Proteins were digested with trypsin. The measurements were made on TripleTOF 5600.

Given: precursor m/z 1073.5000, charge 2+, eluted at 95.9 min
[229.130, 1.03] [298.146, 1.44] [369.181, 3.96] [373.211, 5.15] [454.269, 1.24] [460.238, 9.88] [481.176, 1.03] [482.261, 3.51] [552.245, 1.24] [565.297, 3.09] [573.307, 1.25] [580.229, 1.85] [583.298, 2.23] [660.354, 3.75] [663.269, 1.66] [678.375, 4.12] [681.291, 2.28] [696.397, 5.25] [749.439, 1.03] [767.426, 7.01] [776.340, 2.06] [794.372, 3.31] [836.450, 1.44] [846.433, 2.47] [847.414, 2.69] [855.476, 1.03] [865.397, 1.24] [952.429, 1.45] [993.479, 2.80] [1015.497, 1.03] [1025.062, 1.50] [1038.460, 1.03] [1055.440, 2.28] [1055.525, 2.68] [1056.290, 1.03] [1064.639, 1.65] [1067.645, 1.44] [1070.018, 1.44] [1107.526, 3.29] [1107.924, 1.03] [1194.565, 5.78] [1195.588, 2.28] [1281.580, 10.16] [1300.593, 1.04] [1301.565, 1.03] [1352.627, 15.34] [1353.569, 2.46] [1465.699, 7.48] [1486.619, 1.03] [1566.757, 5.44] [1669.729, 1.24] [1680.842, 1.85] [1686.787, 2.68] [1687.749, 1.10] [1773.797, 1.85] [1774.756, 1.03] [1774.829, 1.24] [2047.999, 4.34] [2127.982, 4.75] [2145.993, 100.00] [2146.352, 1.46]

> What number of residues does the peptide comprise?
The peptide is 20 residues long.

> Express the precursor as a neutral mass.
The value is 2144.985 Da, the product of (m/z − 1.00728) and 2.

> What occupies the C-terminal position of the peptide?
Lysine, i.e. K.

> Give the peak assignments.
373.211  y3 +PEK
460.238  y4 +S
660.354  y6 +SI
846.433  y8 +GE
993.479  y9 +F
1107.526  y10 +N
1194.565  y11 +S
1281.580  y12 +S
1352.627  y13 +A
1465.699  y14 +L
1566.757  y15 +T
580.229  b5
681.291  b6 +T
794.372  b7 +L
865.397  b8 +A
952.429  b9 +S
1300.593  b12 +SNF
1486.619  b14 +GE
1686.787  b16 +SI
1773.797  b17 +S
369.181  b4-H3PO4
482.261  b5-H3PO4
583.298  b6-H3PO4
663.269  b6-H2O
696.397  b7-H3PO4
767.426  b8-H3PO4
1055.525  b11-H3PO4
1669.729  b16-NH3
552.245  a5
2145.993  precursor

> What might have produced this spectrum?
VES[Phospho]ALTLASSNFGESISPEK
Confidence: very strong